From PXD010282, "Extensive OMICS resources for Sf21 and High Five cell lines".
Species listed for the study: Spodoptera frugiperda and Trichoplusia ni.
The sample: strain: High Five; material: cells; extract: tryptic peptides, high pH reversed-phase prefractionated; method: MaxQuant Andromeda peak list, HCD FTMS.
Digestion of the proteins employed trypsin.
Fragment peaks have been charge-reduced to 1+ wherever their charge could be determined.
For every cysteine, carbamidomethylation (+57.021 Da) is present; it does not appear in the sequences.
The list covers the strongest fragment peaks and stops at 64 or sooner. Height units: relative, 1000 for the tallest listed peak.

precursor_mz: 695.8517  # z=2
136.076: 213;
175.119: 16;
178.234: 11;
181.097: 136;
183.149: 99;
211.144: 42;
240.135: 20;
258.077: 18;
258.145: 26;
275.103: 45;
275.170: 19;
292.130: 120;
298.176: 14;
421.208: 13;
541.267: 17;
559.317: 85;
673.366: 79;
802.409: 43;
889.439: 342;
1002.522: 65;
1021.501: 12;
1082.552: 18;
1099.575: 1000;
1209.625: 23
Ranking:
1. YQPISENPSVTR - confident
Elemental formula: C60H95N17O21 | Precursor error: +0.0 ppm | Explained intensity: 89% | Bonds covered: 7 of 11 | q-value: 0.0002 | Precursor neutral mass: 1389.689 Da
Explained peaks:
mz,ion
136.076,immonium Y
175.119,y1
183.149,int(PI-CO)
211.144,int(PI)
275.103,b2-NH3
292.130,b2
298.176,int(PIS)
559.317,y5
673.366,y6
802.409,y7
889.439,y8
1002.522,y9
1082.552,y10-NH3
1099.575,y10
1209.625,y11-H2O